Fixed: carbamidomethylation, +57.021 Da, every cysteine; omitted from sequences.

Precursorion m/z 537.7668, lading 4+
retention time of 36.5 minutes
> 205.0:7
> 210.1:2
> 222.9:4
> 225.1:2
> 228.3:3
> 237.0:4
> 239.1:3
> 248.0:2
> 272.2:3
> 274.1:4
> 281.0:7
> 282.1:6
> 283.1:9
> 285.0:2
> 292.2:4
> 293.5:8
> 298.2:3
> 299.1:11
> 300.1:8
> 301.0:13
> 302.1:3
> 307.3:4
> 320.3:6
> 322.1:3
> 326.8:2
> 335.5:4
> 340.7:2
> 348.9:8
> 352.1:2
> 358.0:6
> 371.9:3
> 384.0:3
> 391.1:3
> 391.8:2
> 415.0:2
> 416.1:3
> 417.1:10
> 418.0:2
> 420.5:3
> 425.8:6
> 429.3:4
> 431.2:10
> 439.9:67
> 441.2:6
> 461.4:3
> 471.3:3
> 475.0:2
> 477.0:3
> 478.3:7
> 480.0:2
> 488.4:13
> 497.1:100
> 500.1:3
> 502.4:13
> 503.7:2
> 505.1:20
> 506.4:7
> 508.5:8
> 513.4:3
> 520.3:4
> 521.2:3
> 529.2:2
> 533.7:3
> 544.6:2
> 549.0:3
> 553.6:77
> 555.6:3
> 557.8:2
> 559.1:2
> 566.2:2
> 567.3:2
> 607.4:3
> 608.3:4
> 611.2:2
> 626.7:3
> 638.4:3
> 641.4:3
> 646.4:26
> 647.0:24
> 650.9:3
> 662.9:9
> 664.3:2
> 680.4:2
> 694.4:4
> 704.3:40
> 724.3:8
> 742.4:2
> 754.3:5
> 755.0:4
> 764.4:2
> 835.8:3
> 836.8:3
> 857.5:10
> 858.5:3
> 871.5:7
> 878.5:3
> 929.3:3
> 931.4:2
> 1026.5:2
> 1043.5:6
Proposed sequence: YKWYTDWLNPTYWRR [99%]
Modified residues: none; Mass error: +0.2 ppm; Matched intensity: 46%; Bond coverage: 9 of 14; Protein: Uncharacterized protein (tag-18, Q22508); Measured neutral mass: 2147.038 Da; Order not fixed by the main ion series: Y1-K2, P10-T11, Y12-R15
Peak annotations: {"497.1": "y7++", "553.6": "y8++", "439.9": "y6++", "704.3": "y10++", "646.4": "y9++", "857.5": "b6", "478.3": "b3", "1043.5": "b7", "292.2": "b2", "641.4": "b4", "858.5": "b6 iso1", "878.5": "y6", "742.4": "b5", "680.4": "y4"}

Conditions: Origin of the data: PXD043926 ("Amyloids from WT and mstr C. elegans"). Sampled organism(s): Caenorhabditis elegans. Proteolysis was carried out with trypsin. Instrument used: Orbitrap Fusion Lumos. Fragmentation used: HCD. Fragment masses are of low resolution, good to about 0.5 m/z.